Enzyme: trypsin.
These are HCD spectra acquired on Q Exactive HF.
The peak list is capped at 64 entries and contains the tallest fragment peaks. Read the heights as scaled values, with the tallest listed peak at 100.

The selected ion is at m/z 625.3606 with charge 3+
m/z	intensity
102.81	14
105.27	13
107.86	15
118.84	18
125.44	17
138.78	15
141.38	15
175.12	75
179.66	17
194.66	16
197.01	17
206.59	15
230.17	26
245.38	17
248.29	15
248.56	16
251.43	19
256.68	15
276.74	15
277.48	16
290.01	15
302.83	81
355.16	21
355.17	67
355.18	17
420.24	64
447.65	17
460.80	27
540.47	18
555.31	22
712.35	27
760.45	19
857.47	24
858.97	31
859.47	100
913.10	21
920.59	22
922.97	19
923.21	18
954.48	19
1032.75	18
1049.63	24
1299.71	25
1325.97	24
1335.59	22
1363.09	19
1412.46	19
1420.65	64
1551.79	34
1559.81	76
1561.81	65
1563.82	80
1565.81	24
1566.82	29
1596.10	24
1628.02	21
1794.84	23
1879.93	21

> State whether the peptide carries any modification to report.
Yes, specifically a TMTpro tag on the N-terminus and a TMTpro tag on K8.

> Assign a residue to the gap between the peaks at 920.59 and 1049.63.
That is a gap of 129.04, so it matches glutamate (E) (residue mass 129.04).

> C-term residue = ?
Arginine (R)

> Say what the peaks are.
175.12 y1 +R
920.59 y5
460.80 y5(2+)
1049.63 y6 +E
420.24 b1 +(+304.21)-D
712.35 b3 +YE
954.48 b5 +LE
555.31 a2

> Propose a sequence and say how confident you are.
(+304.21)-DYELEAEK(+304.21)LR - confident